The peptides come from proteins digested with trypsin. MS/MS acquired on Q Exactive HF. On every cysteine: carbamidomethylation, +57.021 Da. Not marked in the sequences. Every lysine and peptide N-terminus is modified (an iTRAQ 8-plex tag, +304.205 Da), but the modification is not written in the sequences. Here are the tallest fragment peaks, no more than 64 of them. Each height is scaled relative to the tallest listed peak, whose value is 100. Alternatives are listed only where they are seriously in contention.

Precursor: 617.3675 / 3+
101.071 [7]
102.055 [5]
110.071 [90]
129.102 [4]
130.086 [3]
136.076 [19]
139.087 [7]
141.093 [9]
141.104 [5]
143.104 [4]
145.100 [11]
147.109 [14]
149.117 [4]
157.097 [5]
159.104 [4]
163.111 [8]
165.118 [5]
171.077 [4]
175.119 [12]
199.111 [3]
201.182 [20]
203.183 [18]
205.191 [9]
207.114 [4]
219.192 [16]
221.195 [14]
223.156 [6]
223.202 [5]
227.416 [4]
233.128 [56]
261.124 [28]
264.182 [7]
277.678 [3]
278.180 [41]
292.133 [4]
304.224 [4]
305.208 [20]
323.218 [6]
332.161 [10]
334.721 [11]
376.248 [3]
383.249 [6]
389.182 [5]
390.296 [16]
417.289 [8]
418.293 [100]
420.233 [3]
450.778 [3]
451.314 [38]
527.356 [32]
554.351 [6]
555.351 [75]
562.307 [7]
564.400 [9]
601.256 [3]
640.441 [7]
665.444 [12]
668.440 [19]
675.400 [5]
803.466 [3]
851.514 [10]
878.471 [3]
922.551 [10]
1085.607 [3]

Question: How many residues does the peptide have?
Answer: Residues: 11.

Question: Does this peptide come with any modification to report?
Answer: No, nothing to report.

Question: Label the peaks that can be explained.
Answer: imm(E) 102.055 | imm(H) 110.071 | imm(Y) 136.076 | internal PY-CO 233.128 | internal PY 261.124 | b2²⁺ 278.180 | cleaved tag 305.208 | internal PYA 332.161 | b3²⁺ 334.721 | b4²⁺ 383.249 | internal PYAG 389.182 | a1 390.296 | b1 418.293 | y1 451.314 | a2 527.356 | b2 555.351 | y2 564.400 | a3 640.441 | y3 665.444 | b3 668.440 | y5 851.514 | y6 922.551 | y7 1085.607

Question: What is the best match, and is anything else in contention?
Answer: {"LHIPYAGETLK": "99%"}

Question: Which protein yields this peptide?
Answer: BRISC and BRCA1-A complex member 2 (A0A8C2NTQ4), residues 58 to 68; number of other genes with the same peptide: 5.

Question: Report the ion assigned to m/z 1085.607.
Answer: m/z 1085.607 corresponds to y7, i.e. the last 7 residues (YAGETLK), charge 1+.